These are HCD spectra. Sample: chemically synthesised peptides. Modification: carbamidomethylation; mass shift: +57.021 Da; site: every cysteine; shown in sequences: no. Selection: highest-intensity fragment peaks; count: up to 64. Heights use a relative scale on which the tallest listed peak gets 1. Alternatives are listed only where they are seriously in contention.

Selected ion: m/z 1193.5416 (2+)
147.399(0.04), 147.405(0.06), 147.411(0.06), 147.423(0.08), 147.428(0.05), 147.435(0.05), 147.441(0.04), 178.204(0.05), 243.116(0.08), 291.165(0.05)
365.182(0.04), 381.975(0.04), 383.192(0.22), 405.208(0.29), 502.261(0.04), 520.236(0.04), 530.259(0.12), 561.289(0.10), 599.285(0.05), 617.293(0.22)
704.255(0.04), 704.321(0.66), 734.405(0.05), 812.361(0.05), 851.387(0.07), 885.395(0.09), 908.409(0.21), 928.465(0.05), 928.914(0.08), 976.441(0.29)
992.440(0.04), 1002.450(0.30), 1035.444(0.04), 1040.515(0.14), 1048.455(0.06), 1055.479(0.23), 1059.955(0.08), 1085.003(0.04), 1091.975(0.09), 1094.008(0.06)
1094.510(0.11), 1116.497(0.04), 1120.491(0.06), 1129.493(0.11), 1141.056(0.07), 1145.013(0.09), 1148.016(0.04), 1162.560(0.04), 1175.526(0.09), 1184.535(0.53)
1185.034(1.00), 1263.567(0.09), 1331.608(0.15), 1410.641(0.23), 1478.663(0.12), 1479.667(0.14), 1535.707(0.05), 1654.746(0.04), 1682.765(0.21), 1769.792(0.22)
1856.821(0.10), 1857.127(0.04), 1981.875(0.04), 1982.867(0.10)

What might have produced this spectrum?
PGLDFSPFDFAHFGFPSDNSGK - confident, 99%

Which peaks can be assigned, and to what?
* 291.165 = y3
* 365.182 = b4-18
* 383.192 = b4
* 405.208 = y4
* 502.261 = a5
* 520.236 = y5
* 530.259 = b5
* 599.285 = b6-18
* 617.293 = b6
* 704.321 = y7
* 851.387 = y8
* 885.395 = y16(2+)
* 908.409 = y9
* 928.914 = y17(2+)
* 976.441 = b9
* 1002.450 = y18(2+)
* 1048.455 = b19(2+)
* 1055.479 = y10
* 1059.955 = y19(2+)
* 1091.975 = b20(2+)
* 1116.497 = y20(2+)
* 1120.491 = b21(2+)
* 1145.013 = y21(2+)
* 1184.535 = precursor-18(2+)
* 1185.034 = precursor-17(2+)
* 1263.567 = y12
* 1331.608 = b12
* 1410.641 = y13
* 1478.663 = b13
* 1479.667 = b13 M+1
* 1535.707 = b14
* 1682.765 = b15
* 1769.792 = y16
* 1856.821 = y17
* 1981.875 = b18

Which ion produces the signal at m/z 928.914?
The signal at m/z 928.914 corresponds to y17(2+), namely the last 17 residues (SPFDFAHFGFPSDNSGK), charge 2+.

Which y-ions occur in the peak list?
y3, y4, y5, y7, y8, y9, y10, y12, y13, y16, y17, y18, y19, y20 and y21.

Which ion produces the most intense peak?
The ion precursor-17(2+) gives the peak at m/z 1185.034; it corresponds to the whole peptide after loss of ammonia.

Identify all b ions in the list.
b4, b5, b6, b9, b12, b13, b14, b15, b18, b19, b20 and b21.